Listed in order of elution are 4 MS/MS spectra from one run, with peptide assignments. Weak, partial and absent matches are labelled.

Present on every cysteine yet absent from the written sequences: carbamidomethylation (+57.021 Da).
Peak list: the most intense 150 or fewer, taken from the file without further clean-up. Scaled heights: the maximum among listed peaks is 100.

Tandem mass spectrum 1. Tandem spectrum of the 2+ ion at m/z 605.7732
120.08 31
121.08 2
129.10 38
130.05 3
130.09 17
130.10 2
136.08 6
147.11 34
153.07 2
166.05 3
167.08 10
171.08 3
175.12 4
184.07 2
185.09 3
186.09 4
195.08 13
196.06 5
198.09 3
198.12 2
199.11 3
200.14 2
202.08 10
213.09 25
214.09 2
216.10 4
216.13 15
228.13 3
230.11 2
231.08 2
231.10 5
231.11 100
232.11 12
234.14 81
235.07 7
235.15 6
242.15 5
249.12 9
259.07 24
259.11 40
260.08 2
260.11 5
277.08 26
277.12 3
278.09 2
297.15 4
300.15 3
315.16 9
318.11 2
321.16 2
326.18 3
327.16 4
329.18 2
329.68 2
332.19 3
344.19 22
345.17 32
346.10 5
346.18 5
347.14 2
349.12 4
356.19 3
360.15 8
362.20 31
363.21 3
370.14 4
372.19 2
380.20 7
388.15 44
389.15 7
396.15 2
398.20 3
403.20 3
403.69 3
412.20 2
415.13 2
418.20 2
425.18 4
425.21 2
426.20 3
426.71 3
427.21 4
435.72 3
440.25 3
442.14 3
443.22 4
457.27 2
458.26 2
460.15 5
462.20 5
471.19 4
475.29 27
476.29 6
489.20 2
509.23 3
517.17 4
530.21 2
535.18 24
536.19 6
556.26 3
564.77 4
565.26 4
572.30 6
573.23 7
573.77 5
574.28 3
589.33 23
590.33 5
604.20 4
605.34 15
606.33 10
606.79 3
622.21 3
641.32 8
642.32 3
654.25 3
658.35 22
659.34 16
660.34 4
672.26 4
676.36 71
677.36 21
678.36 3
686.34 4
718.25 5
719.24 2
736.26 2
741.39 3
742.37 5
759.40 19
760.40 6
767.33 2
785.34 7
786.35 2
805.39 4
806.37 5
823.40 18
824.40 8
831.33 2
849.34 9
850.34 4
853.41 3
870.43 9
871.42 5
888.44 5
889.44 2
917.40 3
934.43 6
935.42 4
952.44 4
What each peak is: 147.11 y1, 234.14 y2, 362.20 y3, 475.29 y4, 589.33 y5, 676.36 y6, 823.40 y7, 412.20 y7++, 934.43 y8, 277.12 b2, 388.15 b3, 535.18 b4, 622.21 b5, 736.26 b6, 849.34 b7, 129.10 y1-H2O, 130.09 y1-NH3, 216.13 y2-H2O, 344.19 y3-H2O, 345.17 y3-NH3, 457.27 y4-H2O, 458.26 y4-NH3, 572.30 y5-NH3, 658.35 y6-H2O, 659.34 y6-NH3, 329.68 y6-H2O++, 759.40 y7-CH4SO, 805.39 y7-H2O, 806.37 y7-NH3, 380.20 y7-CH4SO++, 403.20 y7-H2O++, 403.69 y7-NH3++, 870.43 y8-CH4SO, 917.40 y8-NH3, 259.11 b2-H2O, 370.14 b3-H2O, 471.19 b4-CH4SO, 517.17 b4-H2O, 672.26 b6-CH4SO, 718.25 b6-H2O, 785.34 b7-CH4SO, 831.33 b7-H2O, 249.12 a2, 360.15 a3, 573.77 p-CH4SO++, 184.07 int(SN-H2O), 198.09 int(QS-H2O), 200.14 int(NL-CO), 202.08 int(SN), 216.10 int(QS), 228.13 int(NL), 231.08 int(E[-18.0106]M[+15.9949]-CO), 235.07 int(M[+15.9949]S), 242.15 int(LQ), 259.07 int(E[-18.0106]M[+15.9949]), 297.15 int(SNL-H2O), 315.16 int(SNL), 329.18 int(LQS), 346.10 int(E[-18.0106]M[+15.9949]S), 349.12 int(M[+15.9949]SN), 356.19 int(NLQ), 443.22 int(SNLQ), 460.15 int(E[-18.0106]M[+15.9949]SN), 462.20 int(M[+15.9949]SNL), 120.08 imm F, 121.08 imm F isotope, 130.10 y1-H2O isotope, 235.15 y2 isotope, 260.08 int(E[-18.0106]M[+15.9949]) isotope, 260.11 b2-H2O isotope, 346.18 y3-NH3 isotope, 363.21 y3 isotope, 389.15 b3 isotope, 476.29 y4 isotope, 536.19 b4 isotope, 590.33 y5 isotope, 660.34 y6-NH3 isotope, 677.36 y6 isotope, 678.36 y6 2nd isotope, 760.40 y7-CH4SO isotope, 786.35 b7-CH4SO isotope, 824.40 y7 isotope, 850.34 b7 isotope, 871.42 y8-CH4SO isotope, 935.42 y8 isotope
Peptide matches:
1) EFE[-18.0106]M[+15.9949]SNLQSK (prob. 0.45)
2) E[-18.0106]FEM[+15.9949]SNLQSK (prob. 0.40)
The peaks do not settle the modification site.

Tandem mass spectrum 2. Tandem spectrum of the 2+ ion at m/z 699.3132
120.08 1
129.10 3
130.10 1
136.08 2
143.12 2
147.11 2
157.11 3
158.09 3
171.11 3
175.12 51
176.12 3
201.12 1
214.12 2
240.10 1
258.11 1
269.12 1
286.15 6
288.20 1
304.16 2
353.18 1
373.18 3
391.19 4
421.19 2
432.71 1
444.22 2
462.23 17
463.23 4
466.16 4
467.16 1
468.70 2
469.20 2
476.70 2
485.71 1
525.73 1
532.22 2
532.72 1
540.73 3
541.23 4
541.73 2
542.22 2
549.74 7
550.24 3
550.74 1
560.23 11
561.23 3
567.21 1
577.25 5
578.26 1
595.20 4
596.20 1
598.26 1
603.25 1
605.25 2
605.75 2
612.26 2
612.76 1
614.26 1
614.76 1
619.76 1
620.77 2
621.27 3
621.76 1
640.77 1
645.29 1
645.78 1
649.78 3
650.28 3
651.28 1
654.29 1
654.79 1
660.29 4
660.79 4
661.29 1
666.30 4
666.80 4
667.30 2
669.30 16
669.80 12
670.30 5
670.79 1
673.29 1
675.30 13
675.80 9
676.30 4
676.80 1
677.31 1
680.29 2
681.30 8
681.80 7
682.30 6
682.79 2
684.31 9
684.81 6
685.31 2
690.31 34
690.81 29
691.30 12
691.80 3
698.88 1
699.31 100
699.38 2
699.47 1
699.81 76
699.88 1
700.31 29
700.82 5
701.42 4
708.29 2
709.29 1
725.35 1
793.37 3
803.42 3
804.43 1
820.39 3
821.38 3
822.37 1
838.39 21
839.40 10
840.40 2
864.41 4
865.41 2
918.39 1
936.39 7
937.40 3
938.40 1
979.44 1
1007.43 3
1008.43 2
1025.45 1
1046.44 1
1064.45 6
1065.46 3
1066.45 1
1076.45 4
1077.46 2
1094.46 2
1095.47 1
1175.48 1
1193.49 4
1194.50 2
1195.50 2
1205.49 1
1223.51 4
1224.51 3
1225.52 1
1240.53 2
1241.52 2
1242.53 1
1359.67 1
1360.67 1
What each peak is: 175.12 y1, 304.16 y2, 391.19 y3, 462.23 y4, 577.25 y5, 803.42 y7, 485.71 y8++, 549.74 y9++, 614.26 y10++, 649.78 y11++, 171.11 b2, 595.20 b5, 708.29 b6, 821.38 b7, 936.39 b8, 1007.43 b9, 1094.46 b10, 1223.51 b11, 157.11 y1-H2O, 158.09 y1-NH3, 286.15 y2-H2O, 373.18 y3-H2O, 444.22 y4-H2O, 560.23 y5-NH3, 476.70 y8-H2O++, 540.73 y9-H2O++, 541.23 y9-NH3++, 605.25 y10-H2O++, 640.77 y11-H2O++, 918.39 b8-H2O, 1076.45 b10-H2O, 1205.49 b11-H2O, 143.12 a2, 567.21 a5, 680.29 a6, 793.37 a7, 979.44 a9, 1195.50 a11, 690.31 p-H2O++, 699.31 p++, 240.10 int(EQ-H2O), 258.11 int(EQ), 176.12 y1 isotope, 463.23 y4 isotope, 541.73 y9-NH3++ isotope, 550.24 y9++ isotope, 550.74 y9++ 2nd isotope, 561.23 y5-NH3 isotope, 578.26 y5 isotope, 596.20 b5 isotope, 605.75 y10-H2O++ isotope, 614.76 y10++ isotope, 650.28 y11++ isotope, 690.81 p-H2O++ isotope, 691.30 p-H2O++ 2nd isotope, 691.80 p-H2O++ 3rd isotope, 699.81 p++ isotope, 700.31 p++ 2nd isotope, 700.82 p++ 3rd isotope, 709.29 b6 isotope, 804.43 y7 isotope, 822.37 b7 isotope, 937.40 b8 isotope, 938.40 b8 2nd isotope, 1008.43 b9 isotope, 1077.46 b10-H2O isotope, 1095.47 b10 isotope, 1224.51 b11 isotope, 1225.52 b11 2nd isotope
Peptide matches:
1) VAEQELLDASER, carrying a calcium ion in place of two protons (+37.947 Da) at an undetermined site (prob. 0.90)

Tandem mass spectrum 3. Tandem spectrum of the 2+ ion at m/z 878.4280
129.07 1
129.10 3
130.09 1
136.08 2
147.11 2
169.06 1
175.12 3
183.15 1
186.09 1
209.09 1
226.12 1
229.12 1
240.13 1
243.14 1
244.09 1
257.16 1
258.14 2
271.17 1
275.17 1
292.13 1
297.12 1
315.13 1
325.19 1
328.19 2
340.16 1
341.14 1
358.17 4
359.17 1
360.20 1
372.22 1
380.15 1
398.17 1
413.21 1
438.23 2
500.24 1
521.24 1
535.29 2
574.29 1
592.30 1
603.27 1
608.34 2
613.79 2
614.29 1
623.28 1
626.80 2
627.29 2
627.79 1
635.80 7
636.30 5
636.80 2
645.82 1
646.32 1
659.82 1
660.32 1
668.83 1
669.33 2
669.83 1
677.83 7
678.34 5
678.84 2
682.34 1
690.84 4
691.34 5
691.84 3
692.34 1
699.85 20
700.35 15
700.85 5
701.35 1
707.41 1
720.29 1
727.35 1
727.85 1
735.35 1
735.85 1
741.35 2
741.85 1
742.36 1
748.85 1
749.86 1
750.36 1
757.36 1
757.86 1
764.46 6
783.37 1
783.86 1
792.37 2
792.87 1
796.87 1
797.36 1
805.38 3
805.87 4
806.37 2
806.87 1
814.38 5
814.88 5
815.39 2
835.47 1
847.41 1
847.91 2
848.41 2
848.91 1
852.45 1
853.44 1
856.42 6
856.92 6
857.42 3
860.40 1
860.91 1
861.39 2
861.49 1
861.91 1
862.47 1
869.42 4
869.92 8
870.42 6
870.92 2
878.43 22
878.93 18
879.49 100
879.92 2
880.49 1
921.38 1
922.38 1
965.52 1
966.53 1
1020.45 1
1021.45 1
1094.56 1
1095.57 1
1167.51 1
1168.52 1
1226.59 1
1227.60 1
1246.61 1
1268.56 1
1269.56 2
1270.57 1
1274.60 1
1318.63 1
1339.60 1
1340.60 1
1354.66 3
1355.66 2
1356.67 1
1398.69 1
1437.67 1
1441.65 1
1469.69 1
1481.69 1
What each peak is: 147.11 y1, 275.17 y2, 438.23 y3, 608.34 y5, 707.41 y6, 1398.69 y12, 699.85 y12++, 757.36 y13++, 243.14 b2, 358.17 b3, 603.27 b11++, 1318.63 b12, 659.82 b12++, 1481.69 b13, 741.35 b13++, 805.38 b14++, 129.10 y1-H2O, 130.09 y1-NH3, 257.16 y2-H2O, 258.14 y2-NH3, 690.84 y12-H2O++, 691.34 y12-NH3++, 748.85 y13-NH3++, 226.12 b2-NH3, 340.16 b3-H2O, 341.14 b3-NH3, 796.87 b14-NH3++, 869.42 p-H2O++, 869.92 p-NH3++, 878.43 p++, 325.19 int(PLN), 136.08 imm Y, 359.17 b3 isotope, 660.32 b12++ isotope, 691.84 y12-NH3++ isotope, 692.34 y12-NH3++ 2nd isotope, 700.35 y12++ isotope, 700.85 y12++ 2nd isotope, 701.35 y12++ 3rd isotope, 741.85 b13++ isotope, 742.36 b13++ 2nd isotope, 757.86 y13++ isotope, 797.36 b14-NH3++ isotope, 805.87 b14++ isotope, 806.37 b14++ 2nd isotope, 806.87 b14++ 3rd isotope, 870.42 p-NH3++ isotope, 870.92 p-NH3++ 2nd isotope, 878.93 p++ isotope
Peptide matches:
1) NKDPLNETVVGLYQK and a calcium ion in place of two protons (+37.947 Da), position not fixed by the fragments (prob. 0.90)

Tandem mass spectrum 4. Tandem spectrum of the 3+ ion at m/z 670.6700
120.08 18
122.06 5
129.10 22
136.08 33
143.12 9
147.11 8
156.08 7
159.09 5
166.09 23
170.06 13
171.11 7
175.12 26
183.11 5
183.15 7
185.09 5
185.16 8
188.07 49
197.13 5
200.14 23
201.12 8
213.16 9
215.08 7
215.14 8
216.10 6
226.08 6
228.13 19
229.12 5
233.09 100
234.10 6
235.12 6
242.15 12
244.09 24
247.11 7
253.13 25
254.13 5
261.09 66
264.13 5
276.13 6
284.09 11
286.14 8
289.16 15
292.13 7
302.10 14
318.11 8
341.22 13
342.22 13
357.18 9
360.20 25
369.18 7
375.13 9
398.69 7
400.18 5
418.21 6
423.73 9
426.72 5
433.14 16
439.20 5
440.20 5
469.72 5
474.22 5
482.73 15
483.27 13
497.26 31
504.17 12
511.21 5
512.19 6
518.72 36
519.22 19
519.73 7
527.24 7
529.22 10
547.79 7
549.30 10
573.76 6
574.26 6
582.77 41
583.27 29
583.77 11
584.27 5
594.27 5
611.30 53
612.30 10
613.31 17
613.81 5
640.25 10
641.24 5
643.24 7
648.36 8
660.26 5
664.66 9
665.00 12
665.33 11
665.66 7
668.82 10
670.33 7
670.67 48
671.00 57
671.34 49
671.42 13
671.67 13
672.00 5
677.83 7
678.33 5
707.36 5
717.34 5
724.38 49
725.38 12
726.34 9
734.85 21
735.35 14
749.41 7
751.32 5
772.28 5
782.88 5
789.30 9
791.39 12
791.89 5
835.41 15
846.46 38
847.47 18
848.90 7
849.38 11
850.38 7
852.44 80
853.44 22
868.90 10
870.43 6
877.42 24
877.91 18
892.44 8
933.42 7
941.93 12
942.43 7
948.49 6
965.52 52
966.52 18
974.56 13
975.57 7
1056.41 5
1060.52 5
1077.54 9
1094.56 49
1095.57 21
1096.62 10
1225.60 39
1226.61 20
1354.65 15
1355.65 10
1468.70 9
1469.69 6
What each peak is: 175.12 y1, 549.30 y5, 648.36 y6, 749.41 y7, 846.46 y8, 423.73 y8++, 974.56 y9, 228.13 b2, 582.77 b11++, 573.76 b11-H2O++, 200.14 a2, 664.66 p-H2O+++, 665.00 p-NH3+++, 670.67 p+++, 120.08 imm F, 574.26 b11-H2O++ isotope, 583.27 b11++ isotope, 583.77 b11++ 2nd isotope, 584.27 b11++ 3rd isotope, 665.33 p-NH3+++ isotope, 665.66 p-NH3+++ 2nd isotope, 671.00 p+++ isotope, 671.34 p+++ 2nd isotope, 671.67 p+++ 3rd isotope, 847.47 y8 isotope, 975.57 y9 isotope
Peptide matches:
1) NLFSVPGAPDKPTVSSVTR with a potassium ion in place of a proton (+37.956 Da); the site is not settled (prob. 0.40)

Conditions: The sample was prepared from Mus musculus. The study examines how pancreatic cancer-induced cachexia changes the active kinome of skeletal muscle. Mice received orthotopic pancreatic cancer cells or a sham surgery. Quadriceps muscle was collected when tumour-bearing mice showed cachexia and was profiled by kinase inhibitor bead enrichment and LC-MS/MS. Quadriceps lysate (1 mg protein) enriched on multiplexed kinase inhibitor beads, then reduced, alkylated and digested with trypsin; C18 cleanup; nanoLC C18 120-min gradient; Orbitrap data-dependent acquisition with HCD. Proteins were digested with trypsin. The instrument was Q Exactive HF, and the fragmentation method was HCD.